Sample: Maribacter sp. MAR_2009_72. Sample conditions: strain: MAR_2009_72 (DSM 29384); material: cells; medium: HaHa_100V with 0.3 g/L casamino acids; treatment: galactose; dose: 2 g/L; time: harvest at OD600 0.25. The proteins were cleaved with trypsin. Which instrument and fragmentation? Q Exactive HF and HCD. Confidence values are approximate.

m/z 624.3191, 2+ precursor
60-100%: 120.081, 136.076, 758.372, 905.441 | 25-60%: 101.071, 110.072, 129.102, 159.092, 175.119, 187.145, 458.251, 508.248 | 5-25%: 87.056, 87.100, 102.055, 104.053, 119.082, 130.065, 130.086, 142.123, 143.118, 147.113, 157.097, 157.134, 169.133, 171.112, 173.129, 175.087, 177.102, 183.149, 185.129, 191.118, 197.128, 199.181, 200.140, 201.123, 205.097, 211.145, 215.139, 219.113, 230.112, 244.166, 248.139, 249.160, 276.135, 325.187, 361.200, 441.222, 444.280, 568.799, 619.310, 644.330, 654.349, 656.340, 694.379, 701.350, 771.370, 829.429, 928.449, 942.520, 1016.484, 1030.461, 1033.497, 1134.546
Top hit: LTQFGGWPWR
ID confidence: near certain, 99%
Competing matches: none
Mods: none; Elemental formula: C61H82N16O13; Calculated mass: 1246.6247 Da; Precursor mass error: -0.9 ppm; Matched intensity: 52%; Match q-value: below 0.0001; Observed mass: 1246.624 Da; Residues the ladder does not order: none
Peak annotations:
y1	175.119
y2	361.200
y3	458.251
y4	644.330
y5	701.350
y6	758.372
y7	905.441
y8	1033.497
y9	1134.546
b2	215.139
y3-NH3	441.222
b2-H2O	197.128
b3-H2O	325.187
a2	187.145
internal-FG-CO	177.102
internal-FG	205.097
internal-TQ	230.112
internal-QF-CO	248.139
internal-QF	276.135
immonium Q	101.071
immonium F	120.081
immonium W	159.092